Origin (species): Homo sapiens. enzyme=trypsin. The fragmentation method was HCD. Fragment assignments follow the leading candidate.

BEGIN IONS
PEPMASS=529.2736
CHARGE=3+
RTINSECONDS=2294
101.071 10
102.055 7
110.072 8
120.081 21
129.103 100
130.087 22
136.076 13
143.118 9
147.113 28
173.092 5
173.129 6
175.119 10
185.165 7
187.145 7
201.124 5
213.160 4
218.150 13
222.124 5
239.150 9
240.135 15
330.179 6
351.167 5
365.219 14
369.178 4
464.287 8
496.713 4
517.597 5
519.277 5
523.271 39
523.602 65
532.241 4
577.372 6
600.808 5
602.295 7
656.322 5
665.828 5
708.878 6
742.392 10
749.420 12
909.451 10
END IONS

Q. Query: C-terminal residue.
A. K, lysine.

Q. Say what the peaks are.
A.
y1 147.113
y2 218.150
y3 365.219
y4 464.287
y5 577.372
y7 749.420
y8 909.451
y9(2+) 519.277
y10(2+) 600.808
y1-H2O 129.103
y1-NH3 130.087
y2-NH3 201.124
y11-H2O(2+) 656.322
b2-H2O 239.150
b2-NH3 240.135
b3-NH3 369.178
b4-NH3 532.241
b5-H2O(2+) 330.179
b8-NH3(2+) 496.713
b10-H2O(2+) 602.295
a1 101.071
precursor-H2O(3+) 523.271
precursor-NH3(3+) 523.602
int(LV-CO) 185.165
int(LV) 213.160
immonium E 102.055
immonium F 120.081
immonium Y 136.076

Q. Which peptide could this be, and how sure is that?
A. QKEYKC(cam)GDLVFAK (confidence 0.99)

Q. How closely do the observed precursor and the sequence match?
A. From the calculated m/z, 529.2729, an error of +1.2 ppm follows.

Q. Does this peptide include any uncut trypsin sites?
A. 2; cleavage was missed after K2 and K5.

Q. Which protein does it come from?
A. Hepatoma-derived growth factor (HDGF, P51858), residues 7 to 19.

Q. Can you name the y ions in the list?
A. y1, y2, y3, y4, y5, y7, y8, y9 and y10.